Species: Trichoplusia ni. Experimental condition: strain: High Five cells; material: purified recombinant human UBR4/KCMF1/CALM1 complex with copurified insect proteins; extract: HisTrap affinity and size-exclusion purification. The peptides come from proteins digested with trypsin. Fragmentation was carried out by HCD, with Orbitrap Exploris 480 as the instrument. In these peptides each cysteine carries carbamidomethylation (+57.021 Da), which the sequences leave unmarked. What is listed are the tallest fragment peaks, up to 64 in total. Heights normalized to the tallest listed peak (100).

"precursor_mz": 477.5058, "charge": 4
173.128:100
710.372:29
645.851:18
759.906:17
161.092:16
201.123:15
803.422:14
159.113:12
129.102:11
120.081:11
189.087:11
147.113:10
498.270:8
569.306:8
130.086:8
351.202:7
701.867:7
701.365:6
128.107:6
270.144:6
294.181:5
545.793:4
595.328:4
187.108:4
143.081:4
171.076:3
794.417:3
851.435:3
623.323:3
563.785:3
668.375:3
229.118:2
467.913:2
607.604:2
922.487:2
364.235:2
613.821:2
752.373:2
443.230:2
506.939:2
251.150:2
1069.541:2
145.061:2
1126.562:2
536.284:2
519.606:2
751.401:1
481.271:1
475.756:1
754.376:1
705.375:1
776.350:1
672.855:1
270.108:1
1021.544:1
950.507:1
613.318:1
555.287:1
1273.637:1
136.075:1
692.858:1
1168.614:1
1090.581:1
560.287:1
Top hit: SITSVETVERHVAFGFK
Reliability: 99%
Share of listed intensity explained: 84%
Bond coverage: 14 of 16
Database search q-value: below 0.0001
Protein match: Ataxin-10 (LOC113491816, A0A7E5V937)
Location: 674-690
Observed mass: 1905.994 Da
Order taken from the database: S1-I2, R10-H11
Ions assigned: imm F = 120.08, y(1)-18 = 129.10, y(1)-17 = 130.09, y(1) = 147.11, internal SV-28 = 159.11, internal TS-28 = 161.09, internal TS-18 = 171.08, a(2) = 173.13, internal SV = 187.11, internal TS = 189.09, b(2) = 201.12, internal VE = 229.12, y(2) = 294.18, y(3) = 351.20, y(8)(2+) = 481.27, y(4) = 498.27, y(13)(3+) = 506.94, b(14)(3+) = 519.61, y(9)(2+) = 545.79, y(5) = 569.31, y(10)(2+) = 595.33, y(11)(2+) = 645.85, y(6) = 668.38, y(12)-18(2+) = 701.37, y(12)-18(2+) isotope = 701.87, b(13)(2+) = 705.38, y(12)(2+) = 710.37, y(13)(2+) = 759.91, y(14)-18(2+) = 794.42, y(14)(2+) = 803.42, y(9) = 1090.58